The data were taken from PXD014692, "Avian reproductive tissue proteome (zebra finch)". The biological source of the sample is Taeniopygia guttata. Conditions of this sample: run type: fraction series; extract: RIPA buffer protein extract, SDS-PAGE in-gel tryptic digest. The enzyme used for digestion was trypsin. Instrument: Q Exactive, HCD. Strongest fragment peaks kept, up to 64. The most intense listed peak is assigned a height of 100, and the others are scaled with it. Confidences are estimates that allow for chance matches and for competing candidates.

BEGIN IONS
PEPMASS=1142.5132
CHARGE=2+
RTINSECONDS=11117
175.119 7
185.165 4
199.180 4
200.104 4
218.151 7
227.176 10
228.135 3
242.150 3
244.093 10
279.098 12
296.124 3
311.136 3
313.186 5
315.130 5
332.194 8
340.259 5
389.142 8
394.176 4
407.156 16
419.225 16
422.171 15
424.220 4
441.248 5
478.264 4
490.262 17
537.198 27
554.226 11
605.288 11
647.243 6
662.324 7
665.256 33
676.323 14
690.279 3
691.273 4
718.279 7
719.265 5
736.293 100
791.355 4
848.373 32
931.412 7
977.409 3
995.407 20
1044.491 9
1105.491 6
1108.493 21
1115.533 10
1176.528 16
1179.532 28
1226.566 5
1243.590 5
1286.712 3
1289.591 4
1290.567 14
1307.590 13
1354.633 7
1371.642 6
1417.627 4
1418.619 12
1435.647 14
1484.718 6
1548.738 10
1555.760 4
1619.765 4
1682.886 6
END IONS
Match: [Gln->pyro-Glu]-QFYDQALQQALM[Oxidation]GDADASNAK (99%)
PTMs: cyclisation to pyroglutamate on the N-terminus and oxidation on M12
Share of listed intensity explained: 83%
Neutral mass: 2283.012 Da
Explained peaks:
* 736.29 = b6
* 665.26 = b5
* 848.37 = y9
* 1179.53 = y12
* 537.20 = b4
* 1108.49 = y11
* 995.41 = y10
* 490.26 = y5
* 419.23 = y4
* 1176.53 = b10
* 407.16 = int YDQ
* 422.17 = b3
* 1435.65 = y14
* 676.32 = y7
* 1290.57 = y13-NH3
* 1307.59 = y13
* 279.10 = int YD
* 554.23 = int FYDQ
* 605.29 = y6
* 1115.53 = y12-CH4SO
* 1548.74 = y15
* 244.09 = int DQ
* 1044.49 = y11-CH4SO
* 332.19 = y3
* 218.15 = y2
* 931.41 = y10-CH4SO
* 718.28 = b6-H2O
* 1371.64 = y14-CH4SO
* 1105.49 = b9
* 647.24 = b5-H2O
* 719.27 = b6-NH3
* 1243.59 = y13-CH4SO
* 313.19 = int QAL
* 315.13 = int DQA
* 441.25 = int QALQ
* 1619.77 = y16
* 1555.76 = y16-CH4SO
* 791.36 = y8
* 1417.63 = y14-H2O
* 200.10 = int QA
* 394.18 = a3
* 242.15 = int LQ
* 311.14 = int FY